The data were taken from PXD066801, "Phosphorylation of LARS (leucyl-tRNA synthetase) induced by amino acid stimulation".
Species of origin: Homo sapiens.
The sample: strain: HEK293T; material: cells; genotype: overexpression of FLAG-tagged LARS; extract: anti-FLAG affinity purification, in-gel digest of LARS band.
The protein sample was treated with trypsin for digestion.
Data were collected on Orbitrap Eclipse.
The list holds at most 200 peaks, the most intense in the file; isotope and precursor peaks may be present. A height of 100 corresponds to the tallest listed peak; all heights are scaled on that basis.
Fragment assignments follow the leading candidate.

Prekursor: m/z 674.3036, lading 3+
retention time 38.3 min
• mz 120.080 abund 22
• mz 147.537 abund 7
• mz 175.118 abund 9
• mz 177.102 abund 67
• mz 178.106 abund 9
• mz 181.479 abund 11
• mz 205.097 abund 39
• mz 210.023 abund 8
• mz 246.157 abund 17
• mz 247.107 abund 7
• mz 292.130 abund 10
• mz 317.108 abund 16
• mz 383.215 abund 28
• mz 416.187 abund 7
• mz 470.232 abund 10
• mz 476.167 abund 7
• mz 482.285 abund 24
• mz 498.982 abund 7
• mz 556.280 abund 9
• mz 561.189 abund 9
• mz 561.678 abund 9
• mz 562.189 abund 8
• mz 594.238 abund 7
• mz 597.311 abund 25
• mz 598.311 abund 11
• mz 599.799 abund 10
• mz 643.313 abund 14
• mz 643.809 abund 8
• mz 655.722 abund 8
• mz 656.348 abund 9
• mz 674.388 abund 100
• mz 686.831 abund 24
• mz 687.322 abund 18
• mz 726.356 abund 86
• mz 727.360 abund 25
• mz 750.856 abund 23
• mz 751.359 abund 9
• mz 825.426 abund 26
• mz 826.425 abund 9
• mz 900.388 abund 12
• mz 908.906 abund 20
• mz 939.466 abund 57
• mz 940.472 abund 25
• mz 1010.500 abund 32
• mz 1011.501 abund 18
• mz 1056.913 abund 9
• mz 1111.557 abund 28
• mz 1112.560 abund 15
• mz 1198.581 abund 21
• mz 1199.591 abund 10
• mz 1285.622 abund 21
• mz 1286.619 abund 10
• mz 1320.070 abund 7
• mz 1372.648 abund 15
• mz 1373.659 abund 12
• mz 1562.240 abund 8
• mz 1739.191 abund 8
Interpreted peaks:
y1	175.118
y2	246.157
y3	383.215
y4	482.285
y5	597.311
y6	726.356
y7	825.426
y8	939.466
y8++	470.232
y9	1010.500
y10	1111.557
y10++	556.280
y11	1198.581
y11++	599.799
y12	1285.622
y12++	643.313
y13	1372.648
y13++	686.831
y15++	750.856
y18++	908.906
b2	205.097
b3	292.130
y18-NH3++	900.388
b6-NH3	561.189
a2	177.102
SND internal	317.108
Imm-F	120.080
a2 M+1	178.106
y5 M+1	598.311
y12++ M+1	643.809
y6 M+1	727.360
y15++ M+1	751.359
y7 M+1	826.425
y8 M+1	940.472
y9 M+1	1011.501
y10 M+1	1112.560
y11 M+1	1199.591
y12 M+1	1286.619
y13 M+1	1373.659
Assignment: GFSNDGASSSTANVEDVHAR (confident)
Mods: none; Molecular formula: C81H125N27O34; Theoretical neutral mass: 2019.8882 Da; Mass error: +0.4 ppm; Bond coverage: 16 of 19; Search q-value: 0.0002; Order taken from the database: G1-F2, N4-D5, G6-A7